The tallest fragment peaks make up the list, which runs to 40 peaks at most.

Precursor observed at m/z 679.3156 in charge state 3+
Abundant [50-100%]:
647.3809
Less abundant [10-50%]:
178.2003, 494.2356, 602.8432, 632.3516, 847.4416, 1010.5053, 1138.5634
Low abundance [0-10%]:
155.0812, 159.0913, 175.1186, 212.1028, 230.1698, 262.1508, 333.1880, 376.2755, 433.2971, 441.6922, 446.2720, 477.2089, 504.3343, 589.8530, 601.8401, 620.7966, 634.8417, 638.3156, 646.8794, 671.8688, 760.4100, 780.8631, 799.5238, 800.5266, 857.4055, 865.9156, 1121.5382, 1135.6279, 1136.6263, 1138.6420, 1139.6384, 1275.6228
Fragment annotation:
y1 +R	175.1186
y2 +S	262.1508
y3 +A	333.1880
y4 +L	446.2720
y5 +W	632.3516
y6 +Q	760.4100
y7 +S	847.4416
y8 +Y	1010.5053
y9 +Q	1138.5634
y10 +H	1275.6228
y10^2+	638.3156
y9-NH3	1121.5382
immonium W	159.0913
Interpretation: SGP(+15.99)GLSDMHQYSQWLASR
Confidence: 65%
Other candidates: SGPGLSDM(+15.99)HQYSQWLASR [30%]
Too few site-determining ions to place the modification firmly.
Protein: Growth arrest-specific protein 2 (Gas2, P11862); Protein's organism: Mus musculus; Neutral mass: 2034.925 Da

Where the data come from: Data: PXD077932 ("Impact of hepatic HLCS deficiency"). The sample is from Mus musculus. Conditions of this sample: run type: fraction series; material: liver; genotype: Hlcs floxed; time: 24 h fasted; tmt mix: eGFP-injected control and iCre-injected Hlcs liver knockout; fraction: 23. Proteins were cut into peptides with trypsin. MS2 spectra: HCD, acquired on Orbitrap Fusion Lumos.